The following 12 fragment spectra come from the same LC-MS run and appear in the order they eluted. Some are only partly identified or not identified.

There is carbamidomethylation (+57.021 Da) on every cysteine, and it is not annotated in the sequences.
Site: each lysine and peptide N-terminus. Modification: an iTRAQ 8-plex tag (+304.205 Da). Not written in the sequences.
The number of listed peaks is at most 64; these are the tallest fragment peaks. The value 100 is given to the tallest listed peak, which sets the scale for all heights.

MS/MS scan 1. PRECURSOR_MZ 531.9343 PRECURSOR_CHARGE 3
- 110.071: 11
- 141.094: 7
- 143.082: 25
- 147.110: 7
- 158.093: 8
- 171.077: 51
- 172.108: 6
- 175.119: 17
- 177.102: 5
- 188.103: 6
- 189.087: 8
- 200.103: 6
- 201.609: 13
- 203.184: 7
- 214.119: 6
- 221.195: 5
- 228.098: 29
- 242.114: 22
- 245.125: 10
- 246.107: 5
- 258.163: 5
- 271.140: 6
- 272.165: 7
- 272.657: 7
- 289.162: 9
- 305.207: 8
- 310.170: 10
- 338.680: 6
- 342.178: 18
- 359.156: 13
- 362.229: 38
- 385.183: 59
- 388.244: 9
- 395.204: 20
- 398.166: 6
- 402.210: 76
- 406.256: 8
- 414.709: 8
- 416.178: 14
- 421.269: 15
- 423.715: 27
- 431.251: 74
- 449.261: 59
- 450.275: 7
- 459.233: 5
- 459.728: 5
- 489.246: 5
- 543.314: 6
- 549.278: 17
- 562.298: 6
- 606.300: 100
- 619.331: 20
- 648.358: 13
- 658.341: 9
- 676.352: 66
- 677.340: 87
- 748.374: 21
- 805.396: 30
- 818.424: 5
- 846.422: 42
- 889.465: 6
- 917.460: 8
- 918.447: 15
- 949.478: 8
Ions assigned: 175.12 (y1 +R), 289.16 (y3 +GG), 402.21 (y4 +P[Oxidation]), 201.61 (y4²⁺), 549.28 (y5 +F), 606.30 (y6 +G), 677.34 (y7 +A), 748.37 (y8 +A), 805.40 (y9 +G), 918.45 (y10 +P[Oxidation]), 459.73 (y10²⁺), 362.23 (b1 +G), 449.26 (b2 +S), 619.33 (b4 +P[Oxidation]G), 676.35 (b5 +G), 846.42 (b7 +P[Oxidation]G), 917.46 (b8 +A), 158.09 (y1-NH3), 385.18 (y4-NH3), 431.25 (b2-H2O), 658.34 (b5-H2O), 421.27 (a2), 648.36 (a5), 889.47 (a8), 143.08 (internal-AA), 171.08 (internal-P[Oxidation]G), 200.10 (internal-GAA), 228.10 (internal-P[Oxidation]GG), 242.11 (internal-P[Oxidation]GA), 398.17 (internal-P[Oxidation]GGP[Oxidation]G)
Matches:
1. GSP[Oxidation]GGP[Oxidation]GAAGFP[Oxidation]GGR	75%
2. something unlisted	25%

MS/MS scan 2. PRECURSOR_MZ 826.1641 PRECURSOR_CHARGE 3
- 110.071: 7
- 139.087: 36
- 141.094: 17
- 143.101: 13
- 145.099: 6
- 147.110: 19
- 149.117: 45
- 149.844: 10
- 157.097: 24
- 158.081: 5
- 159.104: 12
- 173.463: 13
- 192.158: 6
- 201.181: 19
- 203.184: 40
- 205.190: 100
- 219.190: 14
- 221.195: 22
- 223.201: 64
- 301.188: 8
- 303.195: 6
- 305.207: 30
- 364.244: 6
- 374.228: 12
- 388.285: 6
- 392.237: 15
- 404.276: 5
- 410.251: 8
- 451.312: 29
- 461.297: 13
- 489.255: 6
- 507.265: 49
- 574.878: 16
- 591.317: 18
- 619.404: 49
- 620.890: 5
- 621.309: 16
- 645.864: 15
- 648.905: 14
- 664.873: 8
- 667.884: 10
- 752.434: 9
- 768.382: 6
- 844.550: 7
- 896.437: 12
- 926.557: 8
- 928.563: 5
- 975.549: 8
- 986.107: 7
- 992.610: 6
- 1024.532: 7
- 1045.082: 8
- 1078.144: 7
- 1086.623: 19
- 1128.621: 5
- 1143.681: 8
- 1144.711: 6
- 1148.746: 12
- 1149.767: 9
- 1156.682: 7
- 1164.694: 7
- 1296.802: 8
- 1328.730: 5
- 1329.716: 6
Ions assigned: 451.31 (y1 +K), 619.40 (y3 +PA), 1148.75 (y5 +PK), 574.88 (y5²⁺), 392.24 (b1 +S), 507.27 (b2 +N[Deamidated]), 621.31 (b3 +N), 768.38 (b4 +F), 896.44 (b5 +Q), 1328.73 (b6 +K), 664.87 (b6²⁺), 489.26 (b2-H2O), 364.24 (a1)
Matches:
1. SN[Deamidated]NFQKPKPAK	98%
Mass error: -7.2 ppm | Matched intensity: 23% | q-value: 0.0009

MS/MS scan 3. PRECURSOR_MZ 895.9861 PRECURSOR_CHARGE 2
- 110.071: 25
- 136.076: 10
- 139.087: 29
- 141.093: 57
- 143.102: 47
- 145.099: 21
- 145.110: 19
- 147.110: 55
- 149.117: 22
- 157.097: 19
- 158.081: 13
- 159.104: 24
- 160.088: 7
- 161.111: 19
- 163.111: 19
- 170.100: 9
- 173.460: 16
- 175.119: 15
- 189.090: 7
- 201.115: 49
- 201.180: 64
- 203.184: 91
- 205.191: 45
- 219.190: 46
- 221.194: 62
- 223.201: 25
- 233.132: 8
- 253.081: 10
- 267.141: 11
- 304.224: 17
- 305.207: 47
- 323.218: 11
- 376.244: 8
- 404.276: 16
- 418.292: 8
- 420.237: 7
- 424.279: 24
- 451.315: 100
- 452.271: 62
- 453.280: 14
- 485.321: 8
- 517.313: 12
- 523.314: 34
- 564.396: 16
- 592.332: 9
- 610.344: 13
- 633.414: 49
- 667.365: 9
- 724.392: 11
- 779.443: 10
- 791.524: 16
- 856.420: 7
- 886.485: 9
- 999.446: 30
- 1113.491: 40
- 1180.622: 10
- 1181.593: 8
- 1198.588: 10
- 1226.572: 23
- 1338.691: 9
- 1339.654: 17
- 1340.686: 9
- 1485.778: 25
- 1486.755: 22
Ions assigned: 451.32 (y1 +K), 564.40 (y2 +I), 791.52 (y4 +NL), 1180.62 (y8), 1338.69 (y10 +AS), 523.31 (b2 +FA), 610.34 (b3 +S), 667.37 (b4 +G), 724.39 (b5 +G), 999.45 (b7 +CD), 1113.49 (b8 +N), 1226.57 (b9 +L), 1339.65 (b10 +I), 592.33 (b3-H2O), 424.28 (a1), 886.49 (parent-H2O²⁺)
Matches:
1. FASGGCDNLIK with an M+1 precursor	99%
Matched intensity: 24% | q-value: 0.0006

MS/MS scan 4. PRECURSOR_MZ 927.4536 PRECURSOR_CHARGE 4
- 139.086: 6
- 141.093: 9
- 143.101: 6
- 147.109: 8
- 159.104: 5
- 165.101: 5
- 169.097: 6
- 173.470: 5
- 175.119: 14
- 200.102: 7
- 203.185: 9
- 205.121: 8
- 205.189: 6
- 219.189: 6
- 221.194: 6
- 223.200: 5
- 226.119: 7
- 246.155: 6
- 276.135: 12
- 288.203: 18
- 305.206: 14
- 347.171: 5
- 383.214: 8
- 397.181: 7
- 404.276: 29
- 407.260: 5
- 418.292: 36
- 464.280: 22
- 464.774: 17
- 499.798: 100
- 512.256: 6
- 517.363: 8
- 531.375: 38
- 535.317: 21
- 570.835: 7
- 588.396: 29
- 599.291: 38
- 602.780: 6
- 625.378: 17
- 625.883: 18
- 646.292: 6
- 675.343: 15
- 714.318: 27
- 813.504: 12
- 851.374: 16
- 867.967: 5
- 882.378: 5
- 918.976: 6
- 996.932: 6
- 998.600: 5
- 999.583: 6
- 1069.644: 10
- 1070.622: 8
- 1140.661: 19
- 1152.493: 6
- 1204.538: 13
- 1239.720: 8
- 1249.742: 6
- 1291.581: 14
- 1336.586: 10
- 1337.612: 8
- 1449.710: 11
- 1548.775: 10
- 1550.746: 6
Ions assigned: 175.12 (y1 +R), 246.16 (y2 +A), 383.21 (y3 +H), 512.26 (y4 +E), 599.29 (y5 +S), 714.32 (y6 +N[Deamidated]), 851.37 (y7 +H), 1204.54 (y10 +PQQ), 602.78 (y10²⁺), 1291.58 (y11 +S), 646.29 (y11²⁺), 882.38 (y16²⁺), 996.93 (y18²⁺ +ND), 418.29 (b1 +L), 531.38 (b2 +L), 588.40 (b3 +G), 813.50 (b5 +PQ), 998.60 (b7 +NA), 1069.64 (b8 +A), 1140.66 (b9 +A), 1239.72 (b10 +V), 347.17 (internal-FQA), 397.18 (internal-GPQN)
Matches:
1. LLGPQNAAAVFQAQNDSAAQDSPQQHN[Deamidated]SEHAR with an M+1 precursor	90%
Matched intensity: 40%

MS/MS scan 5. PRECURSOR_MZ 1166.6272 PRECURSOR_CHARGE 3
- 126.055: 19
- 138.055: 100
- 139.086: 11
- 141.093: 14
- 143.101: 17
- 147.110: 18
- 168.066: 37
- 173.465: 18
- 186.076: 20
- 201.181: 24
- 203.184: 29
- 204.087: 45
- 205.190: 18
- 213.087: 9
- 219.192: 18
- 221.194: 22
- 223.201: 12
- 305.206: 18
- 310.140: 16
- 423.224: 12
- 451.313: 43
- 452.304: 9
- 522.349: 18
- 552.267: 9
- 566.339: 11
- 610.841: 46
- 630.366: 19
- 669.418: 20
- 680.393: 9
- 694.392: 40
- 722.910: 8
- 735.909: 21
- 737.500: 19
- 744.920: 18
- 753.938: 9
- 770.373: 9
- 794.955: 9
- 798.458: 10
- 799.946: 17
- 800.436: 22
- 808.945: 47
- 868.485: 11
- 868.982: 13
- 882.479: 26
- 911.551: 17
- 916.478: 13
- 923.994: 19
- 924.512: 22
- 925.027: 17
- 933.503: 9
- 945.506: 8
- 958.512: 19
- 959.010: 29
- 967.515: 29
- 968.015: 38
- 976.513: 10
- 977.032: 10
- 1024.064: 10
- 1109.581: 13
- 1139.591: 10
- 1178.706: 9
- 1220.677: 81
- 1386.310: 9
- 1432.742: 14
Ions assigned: 451.31 (y1 +K), 522.35 (y2 +A), 669.42 (y3 +F), 798.46 (y4 +E), 911.55 (y5 +I), 1220.68 (y8 +PPD), 610.84 (y8²⁺), 1432.74 (y10 +PD), 737.50 (b1 +K), 566.34 (b5²⁺), 630.37 (b6²⁺ +Q), 694.39 (b7²⁺ +Q), 744.92 (b8²⁺ +T), 808.95 (b9²⁺ +Q), 882.48 (b10²⁺ +F), 976.51 (b12²⁺ +TS), 735.91 (b8-H2O²⁺), 799.95 (b9-H2O²⁺), 800.44 (b9-NH3²⁺), 923.99 (b11-H2O²⁺), 967.52 (b12-H2O²⁺), 968.02 (b12-NH3²⁺), 1024.06 (b13-H2O²⁺), 213.09 (internal-PD), 310.14 (internal-PDP), 423.22 (internal-LPDP)
Matches:
1. KGHAEQQTQFTSLPDPPDIEFAK with an M+1 precursor	99%
Matched intensity: 48% | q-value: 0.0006

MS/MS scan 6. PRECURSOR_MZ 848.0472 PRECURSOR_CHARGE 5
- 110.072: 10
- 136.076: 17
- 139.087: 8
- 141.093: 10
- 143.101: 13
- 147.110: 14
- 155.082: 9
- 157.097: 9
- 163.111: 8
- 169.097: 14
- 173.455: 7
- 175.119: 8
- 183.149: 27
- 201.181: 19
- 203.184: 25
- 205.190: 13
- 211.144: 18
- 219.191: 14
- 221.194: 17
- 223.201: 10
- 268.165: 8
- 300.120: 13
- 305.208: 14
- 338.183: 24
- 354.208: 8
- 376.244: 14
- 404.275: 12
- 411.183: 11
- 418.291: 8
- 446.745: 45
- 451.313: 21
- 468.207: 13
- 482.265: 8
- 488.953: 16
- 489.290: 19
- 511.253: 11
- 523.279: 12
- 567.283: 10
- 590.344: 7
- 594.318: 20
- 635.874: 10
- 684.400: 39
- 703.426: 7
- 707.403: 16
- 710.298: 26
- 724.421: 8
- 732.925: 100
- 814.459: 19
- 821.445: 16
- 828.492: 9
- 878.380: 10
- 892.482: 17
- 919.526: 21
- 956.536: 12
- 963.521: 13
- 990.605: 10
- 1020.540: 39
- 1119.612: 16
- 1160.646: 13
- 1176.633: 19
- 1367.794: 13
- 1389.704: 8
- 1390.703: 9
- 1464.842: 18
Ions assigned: 451.31 (y1 +K), 635.87 (y9²⁺), 1367.79 (y10 +P), 684.40 (y10²⁺), 1464.84 (y11 +P), 732.93 (y11²⁺), 488.95 (y11³⁺), 814.46 (y12²⁺ +Y), 919.53 (y14²⁺ +PI), 376.24 (b1 +A), 523.28 (b2 +M[Oxidation]), 594.32 (b3 +A), 707.40 (b4 +I), 821.45 (b5 +N), 892.48 (b6 +A), 963.52 (b7 +A), 1020.54 (b8 +G), 1119.61 (b9 +V), 1176.63 (b10 +G), 724.42 (y11-NH3²⁺), 155.08 (internal-GP), 157.10 (internal-GV), 169.10 (internal-PA), 183.15 (internal-PI-CO), 211.14 (internal-PI), 268.17 (internal-PAV), 300.12 (internal-PSD), 411.18 (internal-PPSE), 468.21 (internal-PSDPA), 511.25 (internal-PAVAGD), 567.28 (internal-PSRPE), 136.08 (imm(Y)), 489.29 (y11³⁺ iso1)
Matches:
1. AM[Oxidation]AINAAGVGPPSEPSDPAVAGDPIYPPGPPSRPEVK with an M+3 precursor	90%
Matched intensity: 61% | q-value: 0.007

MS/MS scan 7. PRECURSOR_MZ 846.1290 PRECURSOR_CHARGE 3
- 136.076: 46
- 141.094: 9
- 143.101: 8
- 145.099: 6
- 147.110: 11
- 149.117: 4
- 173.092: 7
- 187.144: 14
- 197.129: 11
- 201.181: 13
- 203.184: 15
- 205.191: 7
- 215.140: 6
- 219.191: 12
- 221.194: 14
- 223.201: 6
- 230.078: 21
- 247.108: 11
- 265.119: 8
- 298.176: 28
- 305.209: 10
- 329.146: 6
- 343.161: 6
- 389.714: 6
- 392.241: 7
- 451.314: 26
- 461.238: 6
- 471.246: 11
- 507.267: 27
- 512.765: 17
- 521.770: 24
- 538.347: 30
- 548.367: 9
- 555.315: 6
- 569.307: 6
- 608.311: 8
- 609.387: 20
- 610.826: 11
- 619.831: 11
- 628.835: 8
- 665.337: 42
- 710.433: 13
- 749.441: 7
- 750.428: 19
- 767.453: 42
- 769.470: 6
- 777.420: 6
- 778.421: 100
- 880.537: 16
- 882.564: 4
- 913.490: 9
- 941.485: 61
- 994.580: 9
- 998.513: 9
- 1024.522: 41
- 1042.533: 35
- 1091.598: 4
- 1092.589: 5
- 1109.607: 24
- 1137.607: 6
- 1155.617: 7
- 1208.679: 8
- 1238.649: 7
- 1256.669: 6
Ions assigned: 451.31 (y1 +K), 538.35 (y2 +S), 609.39 (y3 +A), 710.43 (y4 +T), 767.45 (y5 +G), 880.54 (y6 +L), 994.58 (y7 +N), 1109.61 (y8 +N[Deamidated]), 1208.68 (y9 +V), 392.24 (b1 +S), 507.27 (b2 +D), 608.31 (b3 +T), 665.34 (b4 +G), 778.42 (b5 +L), 941.49 (b6 +Y), 1042.53 (b7 +T), 1155.62 (b8 +I), 1256.67 (b9 +T), 749.44 (y5-H2O), 750.43 (y5-NH3), 1091.60 (y8-H2O), 1092.59 (y8-NH3), 1024.52 (b7-H2O), 1137.61 (b8-H2O), 1238.65 (b9-H2O), 913.49 (a6), 173.09 (internal-TA), 187.14 (internal-TI-CO), 197.13 (internal-TI-H2O), 215.14 (internal-TI), 230.08 (internal-N[Deamidated]N), 247.11 (internal-YT-H2O), 265.12 (internal-YT), 329.15 (internal-VN[Deamidated]N), 343.16 (internal-N[Deamidated]NL), 136.08 (imm(Y))
Matches:
1. SDTGLYTITAVN[Deamidated]NLGTASK with an M+1 precursor	85%
2. SDTGLYTITAVNN[Deamidated]LGTASK with an M+1 precursor	5%
Matched intensity: 72%

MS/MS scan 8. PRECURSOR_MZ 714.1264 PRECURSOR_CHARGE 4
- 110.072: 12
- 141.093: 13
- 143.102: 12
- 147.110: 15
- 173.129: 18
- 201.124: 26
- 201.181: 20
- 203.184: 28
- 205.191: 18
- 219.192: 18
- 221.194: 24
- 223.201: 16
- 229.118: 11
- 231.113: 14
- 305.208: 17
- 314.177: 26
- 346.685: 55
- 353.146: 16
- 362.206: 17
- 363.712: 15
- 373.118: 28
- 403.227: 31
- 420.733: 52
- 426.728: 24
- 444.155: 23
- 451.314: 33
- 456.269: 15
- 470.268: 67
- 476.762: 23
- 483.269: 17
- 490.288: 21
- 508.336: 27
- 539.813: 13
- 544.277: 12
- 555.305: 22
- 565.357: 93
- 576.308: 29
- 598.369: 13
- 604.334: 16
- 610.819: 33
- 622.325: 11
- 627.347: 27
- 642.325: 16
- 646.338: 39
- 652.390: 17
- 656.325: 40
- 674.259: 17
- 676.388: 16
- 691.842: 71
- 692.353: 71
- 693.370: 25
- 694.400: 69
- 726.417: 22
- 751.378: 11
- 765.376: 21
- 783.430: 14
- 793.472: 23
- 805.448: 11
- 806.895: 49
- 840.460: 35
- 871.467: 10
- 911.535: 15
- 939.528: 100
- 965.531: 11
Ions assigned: 451.31 (y1 +K), 508.34 (y2 +G), 565.36 (y3 +G), 694.40 (y4 +E), 793.47 (y5 +V), 490.29 (b2 +AN), 627.35 (b3 +H), 314.18 (b3²⁺), 726.42 (b4 +V), 363.71 (b4²⁺), 840.46 (b5 +N), 420.73 (b5²⁺), 939.53 (b6 +V), 470.27 (b6²⁺), 576.31 (b8²⁺ +PD), 656.33 (b9²⁺ +C), 691.84 (b10²⁺ +A), 765.38 (b11²⁺ +F), 676.39 (y4-H2O), 806.90 (b12-H2O²⁺), 911.54 (a6), 173.13 (internal-TV-CO), 201.12 (internal-TV), 229.12 (internal-DL), 373.12 (internal-PDC), 444.16 (internal-PDCA), 110.07 (imm(H))
Matches:
1. ANHVNVPDCAFTVTDLVEGGK with an M+2 precursor	99%
Matched intensity: 56% | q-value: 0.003

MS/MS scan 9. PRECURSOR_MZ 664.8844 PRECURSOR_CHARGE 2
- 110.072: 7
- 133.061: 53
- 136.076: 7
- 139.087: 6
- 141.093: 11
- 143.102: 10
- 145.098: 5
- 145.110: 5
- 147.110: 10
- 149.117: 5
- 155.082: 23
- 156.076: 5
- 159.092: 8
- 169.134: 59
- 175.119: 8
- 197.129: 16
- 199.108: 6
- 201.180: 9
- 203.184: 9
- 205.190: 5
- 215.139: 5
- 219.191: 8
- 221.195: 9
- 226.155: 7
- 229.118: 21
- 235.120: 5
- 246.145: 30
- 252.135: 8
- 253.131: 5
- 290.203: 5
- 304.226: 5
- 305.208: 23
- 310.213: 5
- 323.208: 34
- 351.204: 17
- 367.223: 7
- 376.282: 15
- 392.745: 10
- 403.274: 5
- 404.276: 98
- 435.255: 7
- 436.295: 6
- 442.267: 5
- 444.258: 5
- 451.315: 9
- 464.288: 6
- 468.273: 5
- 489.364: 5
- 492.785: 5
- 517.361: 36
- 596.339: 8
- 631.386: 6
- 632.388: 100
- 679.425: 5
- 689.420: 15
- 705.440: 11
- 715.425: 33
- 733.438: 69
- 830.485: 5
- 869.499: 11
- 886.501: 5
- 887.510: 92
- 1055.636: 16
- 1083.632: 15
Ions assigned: 133.06 (y1 +N), 246.15 (y2 +L), 442.27 (y4 +PV), 596.34 (y6 +PG), 404.28 (b1 +V), 517.36 (b2 +L), 632.39 (b3 +D), 733.44 (b4 +T), 830.49 (b5 +P), 887.51 (b6 +G), 1083.63 (b8 +PV), 229.12 (y2-NH3), 715.43 (b4-H2O), 869.50 (b6-H2O), 376.28 (a1), 489.36 (a2), 705.44 (a4), 1055.64 (a8), 155.08 (internal-PG), 169.13 (internal-PV-CO), 197.13 (internal-PV), 199.11 (internal-TP), 252.14 (internal-PGP), 310.21 (internal-PVL), 351.20 (internal-PGPV), 464.29 (internal-PGPVL)
Matches:
1. VLDTPGPVLN	99%
Mass error: -8.4 ppm | Matched intensity: 71% | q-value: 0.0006

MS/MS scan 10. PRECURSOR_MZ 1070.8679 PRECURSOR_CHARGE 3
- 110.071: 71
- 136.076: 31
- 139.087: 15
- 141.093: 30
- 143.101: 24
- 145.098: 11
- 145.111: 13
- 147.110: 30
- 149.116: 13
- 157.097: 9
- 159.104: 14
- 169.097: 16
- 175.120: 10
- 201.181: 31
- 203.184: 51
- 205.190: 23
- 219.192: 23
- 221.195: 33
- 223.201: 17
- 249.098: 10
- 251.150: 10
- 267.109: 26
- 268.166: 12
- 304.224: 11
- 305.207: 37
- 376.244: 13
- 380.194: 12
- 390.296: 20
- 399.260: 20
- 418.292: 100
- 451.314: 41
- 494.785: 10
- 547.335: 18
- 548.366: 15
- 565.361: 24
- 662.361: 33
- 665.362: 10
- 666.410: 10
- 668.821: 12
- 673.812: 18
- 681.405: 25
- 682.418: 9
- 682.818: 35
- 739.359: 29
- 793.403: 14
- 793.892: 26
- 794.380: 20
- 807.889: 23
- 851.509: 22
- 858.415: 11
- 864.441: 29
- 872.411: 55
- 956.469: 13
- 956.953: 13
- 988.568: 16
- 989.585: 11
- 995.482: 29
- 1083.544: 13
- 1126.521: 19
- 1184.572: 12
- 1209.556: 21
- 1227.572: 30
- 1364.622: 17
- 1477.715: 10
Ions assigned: 451.31 (y1 +K), 681.41 (y3 +TE), 851.51 (y5 +GI), 988.57 (y6 +H), 494.79 (y6²⁺), 418.29 (b1 +L), 565.36 (b2 +F), 666.41 (b3 +T), 1083.54 (b6 +CQE), 1184.57 (b7 +T), 390.30 (a1), 110.07 (imm(H)), 136.08 (imm(Y))
Matches:
1. LFTCQETASYELSSLADHGITEK with an M+2 precursor	90%
Matched intensity: 28% | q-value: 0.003

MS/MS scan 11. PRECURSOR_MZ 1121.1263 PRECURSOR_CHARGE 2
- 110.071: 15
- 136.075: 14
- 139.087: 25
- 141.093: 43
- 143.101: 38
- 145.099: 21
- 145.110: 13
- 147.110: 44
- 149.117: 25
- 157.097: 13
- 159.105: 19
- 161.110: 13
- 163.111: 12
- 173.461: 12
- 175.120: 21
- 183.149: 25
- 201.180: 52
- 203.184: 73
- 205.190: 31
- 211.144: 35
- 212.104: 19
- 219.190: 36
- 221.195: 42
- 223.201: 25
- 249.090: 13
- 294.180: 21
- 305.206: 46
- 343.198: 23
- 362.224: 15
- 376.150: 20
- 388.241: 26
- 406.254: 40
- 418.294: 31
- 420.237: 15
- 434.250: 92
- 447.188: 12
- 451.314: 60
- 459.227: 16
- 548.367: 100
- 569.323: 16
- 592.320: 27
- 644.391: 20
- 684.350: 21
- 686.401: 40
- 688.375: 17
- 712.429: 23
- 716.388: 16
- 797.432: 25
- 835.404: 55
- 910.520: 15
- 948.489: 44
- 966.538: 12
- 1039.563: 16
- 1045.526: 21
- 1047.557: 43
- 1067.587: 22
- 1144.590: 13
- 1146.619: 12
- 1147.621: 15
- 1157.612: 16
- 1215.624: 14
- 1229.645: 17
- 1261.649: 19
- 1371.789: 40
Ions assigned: 451.31 (y1 +K), 712.43 (y3 +FN), 406.25 (b1 +T), 569.32 (b2 +Y), 716.39 (b3 +F), 1045.53 (b6 +TNN), 1144.59 (b7 +V), 1215.62 (b8 +A), 136.08 (imm(Y))
Matches:
1. TYFTNNVATLVFNK with an M+1 precursor	85%
2. something unlisted	15%
Matched intensity: 12% | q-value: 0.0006

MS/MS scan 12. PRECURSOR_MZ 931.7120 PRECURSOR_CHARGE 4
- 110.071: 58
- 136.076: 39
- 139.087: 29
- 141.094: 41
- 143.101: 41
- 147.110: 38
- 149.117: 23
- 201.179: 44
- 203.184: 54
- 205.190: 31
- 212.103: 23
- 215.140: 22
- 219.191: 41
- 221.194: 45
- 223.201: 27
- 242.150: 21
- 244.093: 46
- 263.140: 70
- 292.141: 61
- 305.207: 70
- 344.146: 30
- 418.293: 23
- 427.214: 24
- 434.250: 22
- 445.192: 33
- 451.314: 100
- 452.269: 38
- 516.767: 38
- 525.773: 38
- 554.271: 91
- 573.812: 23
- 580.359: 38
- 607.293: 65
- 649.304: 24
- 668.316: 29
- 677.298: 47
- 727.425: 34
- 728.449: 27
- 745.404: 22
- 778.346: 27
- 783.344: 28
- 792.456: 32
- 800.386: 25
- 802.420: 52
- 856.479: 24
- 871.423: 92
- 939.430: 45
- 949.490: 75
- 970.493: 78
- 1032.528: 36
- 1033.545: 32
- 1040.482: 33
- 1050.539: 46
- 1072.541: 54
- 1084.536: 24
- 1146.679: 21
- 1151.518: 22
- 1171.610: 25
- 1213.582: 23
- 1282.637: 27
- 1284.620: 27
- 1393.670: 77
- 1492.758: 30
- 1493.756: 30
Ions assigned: 451.31 (y1 +K), 580.36 (y2 +E), 727.43 (y3 +F), 1072.54 (y6 +SEE), 1171.61 (y7 +V), 800.39 (b4), 871.42 (b5 +A), 970.49 (b6 +V), 1084.54 (b7 +N), 1213.58 (b8 +E), 1284.62 (b9 +A), 1282.64 (y8-NH3), 445.19 (internal-VSEE), 136.08 (imm(Y))
Matches:
1. FTCSAVNEAGTVSTSCYLAVQVSEEFEK with an M+2 precursor	90%
Matched intensity: 24% | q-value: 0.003

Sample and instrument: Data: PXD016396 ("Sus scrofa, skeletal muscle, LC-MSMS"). Taxonomy: Sus scrofa domesticus. Protease for the digest: trypsin. The mass spectrometer used was Orbitrap Fusion, with HCD as the fragmentation method.